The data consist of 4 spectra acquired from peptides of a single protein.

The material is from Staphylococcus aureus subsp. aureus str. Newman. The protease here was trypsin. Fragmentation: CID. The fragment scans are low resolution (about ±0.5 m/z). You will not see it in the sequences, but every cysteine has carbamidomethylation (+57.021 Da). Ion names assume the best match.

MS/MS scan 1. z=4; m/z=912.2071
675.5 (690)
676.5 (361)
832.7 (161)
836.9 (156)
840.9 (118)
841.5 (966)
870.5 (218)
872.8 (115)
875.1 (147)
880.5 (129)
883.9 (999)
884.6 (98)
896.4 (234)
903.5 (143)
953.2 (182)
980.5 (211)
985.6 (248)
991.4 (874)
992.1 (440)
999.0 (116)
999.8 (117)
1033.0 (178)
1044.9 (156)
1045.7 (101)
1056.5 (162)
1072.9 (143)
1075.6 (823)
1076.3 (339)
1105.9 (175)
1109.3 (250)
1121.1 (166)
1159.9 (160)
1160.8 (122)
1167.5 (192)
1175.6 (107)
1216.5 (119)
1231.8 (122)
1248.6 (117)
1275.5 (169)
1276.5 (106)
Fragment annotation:
- y6, 675.5
- y18++, 980.5
- y19++, 1044.9
- y20++, 1109.3
- y21++, 1159.9
- y22++, 1216.5
- y29+++, 1056.5
- y30+++, 1075.6
- y31+++, 1121.1
- b9, 870.5
- b25+++, 896.4
- b28+++, 991.4
- b33+++, 1167.5
- y6 isotope, 676.5
Interpretation: DGIHGATFASEELTEESESKRPSVQIGDPFVGKK
Estimated probability: 99%

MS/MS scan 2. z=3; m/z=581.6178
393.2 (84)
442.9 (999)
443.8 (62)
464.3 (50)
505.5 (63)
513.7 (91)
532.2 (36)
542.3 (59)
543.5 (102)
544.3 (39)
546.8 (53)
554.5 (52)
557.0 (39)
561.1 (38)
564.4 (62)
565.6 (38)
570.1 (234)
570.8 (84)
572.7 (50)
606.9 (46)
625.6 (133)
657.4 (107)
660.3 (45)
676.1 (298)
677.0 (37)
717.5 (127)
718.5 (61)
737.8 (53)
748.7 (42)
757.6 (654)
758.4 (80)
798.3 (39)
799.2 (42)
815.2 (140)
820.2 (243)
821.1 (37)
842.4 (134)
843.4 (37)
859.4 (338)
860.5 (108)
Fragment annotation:
- y4, 542.3
- y5, 657.4
- y7++, 442.9
- y9++, 557.0
- y10++, 625.6
- y11++, 676.1
- y12++, 757.6
- y13++, 815.2
- b3, 393.2
- b7, 859.4
- b7 isotope, 860.5
Interpretation: NDYTHIDVKDTFFK
Estimated probability: 99%

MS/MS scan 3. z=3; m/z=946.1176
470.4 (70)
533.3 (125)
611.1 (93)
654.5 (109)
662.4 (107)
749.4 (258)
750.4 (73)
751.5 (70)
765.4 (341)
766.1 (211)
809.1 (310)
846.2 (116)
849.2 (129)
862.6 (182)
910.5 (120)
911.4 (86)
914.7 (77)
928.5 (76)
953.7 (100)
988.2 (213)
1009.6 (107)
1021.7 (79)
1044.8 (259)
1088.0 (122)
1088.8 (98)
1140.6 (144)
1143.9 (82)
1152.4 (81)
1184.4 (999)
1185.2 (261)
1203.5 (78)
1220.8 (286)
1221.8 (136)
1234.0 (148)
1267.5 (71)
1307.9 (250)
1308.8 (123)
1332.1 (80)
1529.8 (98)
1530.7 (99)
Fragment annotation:
- y4, 533.3
- y5, 662.4
- y6, 749.4
- y7, 862.6
- y8, 1009.6
- y9, 1140.6
- y12, 1529.8
- y12++, 765.4
- y13++, 809.1
- y20++, 1184.4
- y21++, 1234.0
- b4, 470.4
- b8, 953.7
- b11, 1220.8
- b11++, 611.1
- b12, 1307.9
- b12++, 654.5
- b15++, 849.2
- b16++, 914.7
- b17++, 988.2
- b18++, 1044.8
- b19++, 1088.0
- b21++, 1203.5
- b22++, 1267.5
- b23++, 1332.1
- b20-H2O++, 1143.9
- y6 isotope, 750.4
- b11 isotope, 1221.8
- b12 isotope, 1308.8
- y12 isotope, 1530.7
Interpretation: LEQVPTREPGISPYEMM[+15.9949]LSETQER
Estimated probability: 85%
Runners-up: LEQVPTREPGISPYEM[+15.9949]MLSETQER (10%)

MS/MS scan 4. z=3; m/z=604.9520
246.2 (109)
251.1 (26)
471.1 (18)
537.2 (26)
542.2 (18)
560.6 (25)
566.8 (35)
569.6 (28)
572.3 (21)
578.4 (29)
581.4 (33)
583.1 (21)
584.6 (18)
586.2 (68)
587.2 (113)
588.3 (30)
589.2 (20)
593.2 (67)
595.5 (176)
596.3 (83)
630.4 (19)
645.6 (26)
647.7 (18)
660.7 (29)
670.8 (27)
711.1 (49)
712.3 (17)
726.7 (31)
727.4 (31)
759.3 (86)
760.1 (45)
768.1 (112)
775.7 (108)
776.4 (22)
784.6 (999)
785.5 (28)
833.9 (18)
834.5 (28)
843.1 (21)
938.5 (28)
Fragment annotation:
- y2, 246.2
- y11++, 660.7
- y12++, 711.1
- y13++, 768.1
- b5, 581.4
- b8, 938.5
- b13++, 784.6
- b13-H2O++, 775.7
- a2, 251.1
- y13-H2O++ or y13-NH3++, 759.3
Interpretation: DYNTSKNDYTHIDVK
Estimated probability: 99%

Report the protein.
Phosphoribosylformylglycinamidine synthase subunit PurL (purL, A6QFS7).

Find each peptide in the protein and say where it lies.
DGIHGATFASEELTEESESKRPSVQIGDPFVGKK (221-254), LEQVPTREPGISPYEMMLSETQER (298-321), DYNTSKNDYTHIDVK (389-403), NDYTHIDVKDTFFK (395-408).

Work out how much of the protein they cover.
They cover 11% of the protein, 78 of its 729 residues.